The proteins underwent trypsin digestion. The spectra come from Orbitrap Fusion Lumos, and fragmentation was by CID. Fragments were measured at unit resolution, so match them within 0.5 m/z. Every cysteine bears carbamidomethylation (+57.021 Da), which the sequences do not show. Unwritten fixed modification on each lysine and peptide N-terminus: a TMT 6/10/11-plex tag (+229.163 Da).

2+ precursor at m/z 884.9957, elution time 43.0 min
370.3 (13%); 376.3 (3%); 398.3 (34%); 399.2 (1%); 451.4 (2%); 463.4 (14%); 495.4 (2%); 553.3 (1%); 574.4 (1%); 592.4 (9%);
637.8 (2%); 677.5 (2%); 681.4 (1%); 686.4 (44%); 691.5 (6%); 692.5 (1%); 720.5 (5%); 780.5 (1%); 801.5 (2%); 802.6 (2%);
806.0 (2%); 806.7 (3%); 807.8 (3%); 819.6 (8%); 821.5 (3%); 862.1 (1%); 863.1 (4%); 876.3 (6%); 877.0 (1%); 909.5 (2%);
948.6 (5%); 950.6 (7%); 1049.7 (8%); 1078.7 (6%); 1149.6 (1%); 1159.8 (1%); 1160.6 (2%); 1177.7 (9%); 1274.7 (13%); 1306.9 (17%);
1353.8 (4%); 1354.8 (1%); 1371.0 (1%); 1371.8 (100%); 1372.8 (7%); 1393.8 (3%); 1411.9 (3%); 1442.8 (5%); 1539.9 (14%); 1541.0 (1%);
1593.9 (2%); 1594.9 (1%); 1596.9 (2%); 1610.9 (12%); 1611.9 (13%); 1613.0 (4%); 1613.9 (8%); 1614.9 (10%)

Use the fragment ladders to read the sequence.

In neutral form, the 2+ precursor at m/z 884.9957 has a mass of 1767.977 Da.

y series | from C-terminus | start H2O + H+ (19.018):
y1 376.3: +357.3 = K(+229.16)
y2 463.4: +87.1 = S
y4 691.5: +228.1 = possibly D + L/I, or E + V, or M + P, or N + N (order not shown)
y5 819.6: +128.1 = Q
y6 948.6: +129.0 = E
y7 1049.7: +101.1 = T
y9 1274.7: +225.0 = possibly P + Q (order not shown)
y10 1371.8: +97.1 = P
y11 1442.8: +71.0 = A
Remaining mass between the last y ion and MH+: 326.2 = P with the terminal +229.16

With a proton (1.007) as the starting point, the b ladder from the N-terminus reads:
b2 398.3: +397.3 = possibly A + P, after taking off the terminal +229.16 (order not shown)
b3 495.4: +97.1 = P
b5 720.5: +225.1 = possibly P + Q (order not shown)
b6 821.5: +101.0 = T
b7 950.6: +129.1 = E
b8 1078.7: +128.1 = Q
b10 1306.9: +228.2 = possibly D + L/I, or E + V, or M + P, or N + N (order not shown)
b11 1393.8: +86.9 = S
Step from the last b ion to MH+ less water: 357.2 = K(+229.16)

The steps fix PAP[225.1 Da]TEQ[228.2 Da]SK, where a mass stands for residues that they leave open.

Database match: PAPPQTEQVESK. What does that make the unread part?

225.1 Da is PQ, whose residues add up to 225.111.
228.2 Da is VE, whose residues add up to 228.111.
The whole peptide comes to 1767.977 Da, against 1767.977 measured.

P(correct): 99%
Fragment assignments:
- 376.3: y1 +K
- 463.4: y2 +S
- 691.5: y4 +VE
- 819.6: y5 +Q
- 948.6: y6 +E
- 1049.7: y7 +T
- 1274.7: y9 +PQ
- 1371.8: y10 +P
- 686.4: y10 2+
- 1442.8: y11 +A
- 398.3: b2 +PA
- 495.4: b3 +P
- 720.5: b5 +PQ
- 821.5: b6 +T
- 950.6: b7 +E
- 1078.7: b8 +Q
- 1306.9: b10 +VE
- 1393.8: b11 +S
- 1353.8: y10-H2O
- 677.5: y10-H2O 2+
- 370.3: a2
- 592.4: y3 or b4
- 1177.7: y8 or b9
- 876.3: prec-H2O 2+
- 399.2: b2 isotope
- 1372.8: y10 isotope